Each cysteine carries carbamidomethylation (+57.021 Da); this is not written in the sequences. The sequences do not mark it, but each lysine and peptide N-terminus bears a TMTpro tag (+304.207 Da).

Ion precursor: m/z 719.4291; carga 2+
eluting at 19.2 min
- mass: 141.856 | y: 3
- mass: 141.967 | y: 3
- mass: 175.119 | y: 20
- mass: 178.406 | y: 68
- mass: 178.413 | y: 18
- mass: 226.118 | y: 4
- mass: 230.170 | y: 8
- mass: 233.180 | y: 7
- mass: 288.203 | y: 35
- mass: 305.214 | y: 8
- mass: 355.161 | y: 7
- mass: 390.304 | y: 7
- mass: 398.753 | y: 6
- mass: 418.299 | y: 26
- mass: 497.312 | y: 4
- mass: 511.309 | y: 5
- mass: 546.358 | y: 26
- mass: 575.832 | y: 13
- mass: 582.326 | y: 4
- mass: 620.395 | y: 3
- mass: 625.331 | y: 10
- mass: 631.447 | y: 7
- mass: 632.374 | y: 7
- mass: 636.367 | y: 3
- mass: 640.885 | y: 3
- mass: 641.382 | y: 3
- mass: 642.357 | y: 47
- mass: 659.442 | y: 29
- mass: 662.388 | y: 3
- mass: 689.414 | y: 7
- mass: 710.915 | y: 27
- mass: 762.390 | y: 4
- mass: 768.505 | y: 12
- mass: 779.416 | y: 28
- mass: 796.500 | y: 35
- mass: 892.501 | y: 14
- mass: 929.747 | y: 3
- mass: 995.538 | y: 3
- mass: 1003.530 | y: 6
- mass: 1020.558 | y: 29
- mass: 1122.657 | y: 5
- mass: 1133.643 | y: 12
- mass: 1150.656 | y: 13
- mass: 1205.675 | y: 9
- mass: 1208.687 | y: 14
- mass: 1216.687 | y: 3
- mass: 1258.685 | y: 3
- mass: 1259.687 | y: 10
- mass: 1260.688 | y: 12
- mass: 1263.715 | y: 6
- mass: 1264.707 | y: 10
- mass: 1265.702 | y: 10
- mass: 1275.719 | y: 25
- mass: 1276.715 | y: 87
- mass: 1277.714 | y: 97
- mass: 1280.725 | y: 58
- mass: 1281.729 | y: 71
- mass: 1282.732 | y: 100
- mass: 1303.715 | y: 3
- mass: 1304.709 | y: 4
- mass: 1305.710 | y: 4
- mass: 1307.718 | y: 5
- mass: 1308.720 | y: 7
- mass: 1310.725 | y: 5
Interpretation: LQIHPQELR [firm]
Calculated monoisotopic mass: 1436.8424 Da | Intensity explained: 38% | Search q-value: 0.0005 | Source protein: DNA damage-binding protein 1 (DDB1, Q16531) | Position in protein: 519-527 | Measured neutral mass: 1436.844 Da
Assigned peaks: 642.357 = y5, 796.500 = b4, 288.203 = y2, 659.442 = b3, 1020.558 = y8, 779.416 = y6, 710.915 = precursor-NH3²⁺, 546.358 = b2, 418.299 = b1, 175.119 = y1, 892.501 = y7, 1150.656 = b7, 575.832 = b7²⁺, 768.505 = a4, 625.331 = y5-NH3, 305.214 = cleaved tag, 390.304 = a1, 355.161 = int. PQE, 632.374 = b8²⁺, 631.447 = a3, 398.753 = b4²⁺, 1003.530 = y8-NH3, 511.309 = b6²⁺, 1122.657 = a7, 762.390 = y6-NH3

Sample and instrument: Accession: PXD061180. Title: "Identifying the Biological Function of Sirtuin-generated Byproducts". Organism(s): Homo sapiens. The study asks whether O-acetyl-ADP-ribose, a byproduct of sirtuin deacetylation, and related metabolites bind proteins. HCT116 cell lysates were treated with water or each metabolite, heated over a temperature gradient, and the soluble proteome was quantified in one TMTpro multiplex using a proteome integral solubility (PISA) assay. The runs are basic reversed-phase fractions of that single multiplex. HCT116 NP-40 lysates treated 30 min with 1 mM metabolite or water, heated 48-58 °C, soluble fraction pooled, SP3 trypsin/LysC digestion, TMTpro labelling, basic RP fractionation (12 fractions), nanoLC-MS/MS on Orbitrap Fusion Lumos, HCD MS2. Sample conditions: strain: HCT116; material: cell lysate; extract: soluble fraction after 48-58 °C heat gradient; multiplexed treatments: water control, O-acetyl-ADP-ribose, ADP-ribose, nicotinamide, NAD, AMP (1 mM each). The digestion used trypsin. The instrument was Orbitrap Fusion Lumos, and the fragmentation method was HCD.